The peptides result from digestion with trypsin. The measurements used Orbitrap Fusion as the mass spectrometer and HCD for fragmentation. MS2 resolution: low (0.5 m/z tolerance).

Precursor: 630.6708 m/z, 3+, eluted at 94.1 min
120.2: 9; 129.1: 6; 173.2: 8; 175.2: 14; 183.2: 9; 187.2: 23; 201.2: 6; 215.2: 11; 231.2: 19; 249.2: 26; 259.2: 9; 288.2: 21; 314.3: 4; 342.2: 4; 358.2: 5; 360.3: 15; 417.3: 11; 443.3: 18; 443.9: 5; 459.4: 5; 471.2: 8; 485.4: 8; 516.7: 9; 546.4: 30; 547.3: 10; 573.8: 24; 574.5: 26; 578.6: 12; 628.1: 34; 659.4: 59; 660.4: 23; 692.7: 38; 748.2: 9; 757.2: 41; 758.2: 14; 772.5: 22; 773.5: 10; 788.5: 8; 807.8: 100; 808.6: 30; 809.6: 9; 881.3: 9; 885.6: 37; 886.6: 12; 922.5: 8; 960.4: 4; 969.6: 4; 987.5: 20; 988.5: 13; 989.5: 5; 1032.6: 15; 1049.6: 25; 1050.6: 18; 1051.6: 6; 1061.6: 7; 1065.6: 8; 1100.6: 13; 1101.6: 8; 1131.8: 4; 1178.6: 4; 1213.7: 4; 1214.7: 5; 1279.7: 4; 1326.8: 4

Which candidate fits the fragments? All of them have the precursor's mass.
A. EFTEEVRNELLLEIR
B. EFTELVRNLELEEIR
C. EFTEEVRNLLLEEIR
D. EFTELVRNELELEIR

The peptide is EFTEEVRNLLLEEIR (C). In terms of matched b and y ions, the counts are 11 for A, 11 for B, 14 for C and 10 for D.

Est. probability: 99%
Peak identities: 807.8 -> y13++, 659.4 -> y5+, 757.2 -> y12++, 692.7 -> y11++, 885.6 -> y7+, 628.1 -> y10++, 546.4 -> y4+, 249.2 -> a2+, 660.4 -> y5+ isotope, 772.5 -> y6+, 288.2 -> y2+, 987.5 -> b8-H2O+, 443.3 -> y7++, 360.3 -> b3-H2O+, 175.2 -> y1+, 988.5 -> b8-H2O+ isotope, 1100.6 -> b9-H2O+, 578.6 -> y9++, 886.6 -> y7+ isotope, 417.3 -> y3+, 547.3 -> y4+ isotope, 773.5 -> y6+ isotope, 120.2 -> imm. F, 881.3 -> y14++, 259.2 -> b2-H2O+, 1101.6 -> b9-H2O+ isotope, 1214.7 -> b10-NH3+, 1213.7 -> b10-H2O+, 1326.8 -> b11-H2O+